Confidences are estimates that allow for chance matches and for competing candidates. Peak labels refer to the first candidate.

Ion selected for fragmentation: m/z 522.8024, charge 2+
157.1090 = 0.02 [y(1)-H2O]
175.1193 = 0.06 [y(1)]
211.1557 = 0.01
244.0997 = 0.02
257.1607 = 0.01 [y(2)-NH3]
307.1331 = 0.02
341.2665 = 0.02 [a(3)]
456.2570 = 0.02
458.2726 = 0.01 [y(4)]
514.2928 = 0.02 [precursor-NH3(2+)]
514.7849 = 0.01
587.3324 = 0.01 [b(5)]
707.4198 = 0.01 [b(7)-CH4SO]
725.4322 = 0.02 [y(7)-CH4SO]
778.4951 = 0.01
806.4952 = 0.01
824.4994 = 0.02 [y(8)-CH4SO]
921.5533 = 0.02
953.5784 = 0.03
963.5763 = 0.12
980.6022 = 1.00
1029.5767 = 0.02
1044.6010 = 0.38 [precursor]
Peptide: RVIAM[Oxidation]PSVR
Assignment confidence: highly likely, 90%
Modified residues: oxidation on M5
Molecular formula: C44H81N15O12S
Monoisotopic mass: 1043.5910 Da
Precursor error: -0.7 ppm
Cleavages seen: 2 of 8
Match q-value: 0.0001
Source protein: Dihydrolipoyllysine-residue acetyltransferase component of pyruvate dehydrogenase complex (pdhC, P21883)

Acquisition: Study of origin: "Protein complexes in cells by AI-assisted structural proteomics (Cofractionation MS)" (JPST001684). Sample origin: Bacillus subtilis subsp. subtilis str. 168. Recorded for this sample: strain: 168. Proteins were cut into peptides with trypsin. Source instrument: Q Exactive.